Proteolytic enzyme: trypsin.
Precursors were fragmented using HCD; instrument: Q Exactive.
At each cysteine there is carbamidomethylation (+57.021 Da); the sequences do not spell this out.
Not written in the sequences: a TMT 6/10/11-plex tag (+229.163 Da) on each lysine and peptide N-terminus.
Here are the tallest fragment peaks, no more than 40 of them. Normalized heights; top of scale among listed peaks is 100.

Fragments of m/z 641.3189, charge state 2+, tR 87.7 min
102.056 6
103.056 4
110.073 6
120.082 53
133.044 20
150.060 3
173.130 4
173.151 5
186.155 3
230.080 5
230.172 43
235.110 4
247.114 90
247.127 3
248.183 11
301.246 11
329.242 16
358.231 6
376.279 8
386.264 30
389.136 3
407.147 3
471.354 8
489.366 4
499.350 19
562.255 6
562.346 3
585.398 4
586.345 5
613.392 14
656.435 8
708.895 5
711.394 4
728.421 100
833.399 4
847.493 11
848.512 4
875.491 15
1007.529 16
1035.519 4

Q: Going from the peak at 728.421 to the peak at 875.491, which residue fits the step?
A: The residue matching the gap of 147.070 is phenylalanine (F), residue mass 147.068.

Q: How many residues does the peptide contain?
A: It contains 9 residues.

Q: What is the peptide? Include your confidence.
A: VGINDFCPM
Estimated probability: 99%

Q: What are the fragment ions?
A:
- 120.08: immonium F
- 133.04: immonium C(cam)
- 150.06: y1
- 230.08: int ND
- 230.17: whole tag
- 247.11: y2
- 301.25: a1
- 329.24: b1
- 386.26: b2
- 389.14: y3-H2O
- 407.15: y3
- 471.35: a3
- 499.35: b3
- 585.40: a4
- 613.39: b4
- 711.39: b5-NH3
- 728.42: b5
- 847.49: a6
- 875.49: b6
- 1007.53: a7
- 1035.52: b7

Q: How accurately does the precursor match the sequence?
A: The calculated m/z equals 641.3121; accordingly, the error equals +10.6 ppm.